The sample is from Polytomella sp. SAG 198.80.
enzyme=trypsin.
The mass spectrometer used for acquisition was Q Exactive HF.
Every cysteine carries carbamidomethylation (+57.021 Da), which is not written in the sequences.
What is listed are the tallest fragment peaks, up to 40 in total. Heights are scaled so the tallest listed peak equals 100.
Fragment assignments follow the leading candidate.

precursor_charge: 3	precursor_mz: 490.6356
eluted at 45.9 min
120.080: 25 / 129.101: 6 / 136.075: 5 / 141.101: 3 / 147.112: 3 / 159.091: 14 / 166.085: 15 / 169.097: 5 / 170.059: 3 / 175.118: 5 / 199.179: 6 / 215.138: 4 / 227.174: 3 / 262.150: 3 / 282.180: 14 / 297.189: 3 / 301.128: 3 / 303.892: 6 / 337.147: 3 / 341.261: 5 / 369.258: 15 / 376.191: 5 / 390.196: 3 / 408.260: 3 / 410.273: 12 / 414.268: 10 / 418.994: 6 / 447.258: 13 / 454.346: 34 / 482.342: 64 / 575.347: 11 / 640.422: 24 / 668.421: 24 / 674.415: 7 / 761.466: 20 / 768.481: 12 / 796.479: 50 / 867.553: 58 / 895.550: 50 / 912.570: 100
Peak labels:
482.342  b4
867.553  a7
895.550  b7
796.479  b6
454.346  a4
120.080  b2-17^2+
668.421  b5
640.422  a5
369.258  b3
166.085  y1
282.180  int. PAL
159.091  imm W
447.258  y4
410.273  int. KPAL
768.481  a6
575.347  y5
674.415  y6
199.179  int. LI-28
169.097  int. PA
341.261  a3
297.189  int. KPA
141.101  int. PA-28
227.174  int. LI
Matches:
1. RVLIWQVKPALF: 0.99
Modified residues: none
Monoisotopic mass: 1468.8918 Da
Mass error: -4.7 ppm
Backbone bonds with an ion: 7 of 11
Protein: Mitochondrial ATP synthase subunit ASA5 (E6PBK7)
Protein positions: 97-108
Measured neutral mass: 1468.885 Da